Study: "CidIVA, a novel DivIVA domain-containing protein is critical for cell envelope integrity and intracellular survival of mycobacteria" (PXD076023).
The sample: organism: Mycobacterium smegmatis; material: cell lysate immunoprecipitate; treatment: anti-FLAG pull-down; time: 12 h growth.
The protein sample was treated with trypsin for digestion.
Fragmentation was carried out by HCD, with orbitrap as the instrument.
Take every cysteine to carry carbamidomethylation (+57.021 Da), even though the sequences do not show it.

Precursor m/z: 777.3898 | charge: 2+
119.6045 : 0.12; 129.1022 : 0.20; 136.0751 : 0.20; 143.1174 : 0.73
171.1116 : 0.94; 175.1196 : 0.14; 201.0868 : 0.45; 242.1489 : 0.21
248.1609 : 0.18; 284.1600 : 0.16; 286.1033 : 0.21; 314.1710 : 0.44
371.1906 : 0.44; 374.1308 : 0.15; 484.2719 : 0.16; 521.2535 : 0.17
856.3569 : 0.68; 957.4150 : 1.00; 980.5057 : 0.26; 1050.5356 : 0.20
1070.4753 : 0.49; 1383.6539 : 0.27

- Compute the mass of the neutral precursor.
  The value is 1552.765 Da, the product of (m/z − 1.00728) and 2.

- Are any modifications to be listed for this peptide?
  No, none.

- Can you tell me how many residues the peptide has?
  The peptide is 15 residues long.

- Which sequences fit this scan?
  AVAELLTGDYDSATK [0.99]

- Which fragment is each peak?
  129.1022 [y1-18], 136.0751 [immonium Y], 143.1174 [a2], 171.1116 [b2], 201.0868 [int(AE)], 242.1489 [b3], 248.1609 [y2], 314.1710 [int(AEL)], 371.1906 [b4], 484.2719 [b5], 521.2535 [y5], 856.3569 [y8], 957.4150 [y9], 1383.6539 [y13]